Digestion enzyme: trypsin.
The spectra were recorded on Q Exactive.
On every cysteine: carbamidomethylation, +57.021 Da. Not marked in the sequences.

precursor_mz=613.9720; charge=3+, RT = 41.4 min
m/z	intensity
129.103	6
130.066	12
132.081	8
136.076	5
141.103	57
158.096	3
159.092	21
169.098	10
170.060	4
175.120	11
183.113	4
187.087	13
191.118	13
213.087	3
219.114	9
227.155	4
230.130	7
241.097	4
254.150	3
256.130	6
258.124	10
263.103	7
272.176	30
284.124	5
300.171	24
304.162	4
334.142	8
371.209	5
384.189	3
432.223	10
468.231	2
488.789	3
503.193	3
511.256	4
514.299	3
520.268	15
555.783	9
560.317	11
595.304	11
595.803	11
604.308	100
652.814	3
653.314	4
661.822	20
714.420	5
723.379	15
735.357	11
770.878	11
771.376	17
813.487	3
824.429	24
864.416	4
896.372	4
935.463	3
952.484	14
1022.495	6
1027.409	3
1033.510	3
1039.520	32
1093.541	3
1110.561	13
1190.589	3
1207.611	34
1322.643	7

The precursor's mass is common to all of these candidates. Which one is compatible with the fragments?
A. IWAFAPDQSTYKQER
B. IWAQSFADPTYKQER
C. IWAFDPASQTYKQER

Candidate C, IWAFDPASQTYKQER. Matching the b and y ions to the spectrum gives 14 for A, 10 for B and 19 for C.

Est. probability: 0.99
Fragment matches: y10(2+) (604.308), PA-28 internal (141.103), y10 (1207.611), y8 (1039.520), a2 (272.176), b2 (300.171), y6 (824.429), immonium W (159.092), y11(2+) (661.822), y13(2+)+i (771.376), y5 (723.379), y8(2+) (520.268), y7 (952.484), y9 (1110.561), AF-28 internal (191.118), y10-18(2+)+i (595.803), y12(2+) (735.357), y10-18(2+) (595.304), y1 (175.120), y4 (560.317), y13(2+) (770.878), WA internal (258.124), PA internal (169.098), y3 (432.223), y9(2+) (555.783), AF internal (219.114), AFD internal (334.142), FD internal (263.103), y11 (1322.643), WA-28 internal (230.130), y8-17 (1022.495), PAS internal (256.130), DPA internal (284.124), immonium Y (136.076), b3 (371.209), y8-18(2+) (511.256), y11-17(2+) (653.314), y2 (304.162), PASQ internal (384.189), y7-17 (935.463), y10-17 (1190.589), y11-18(2+) (652.814), y9-17 (1093.541), DP internal (213.087), y7-17(2+) (468.231)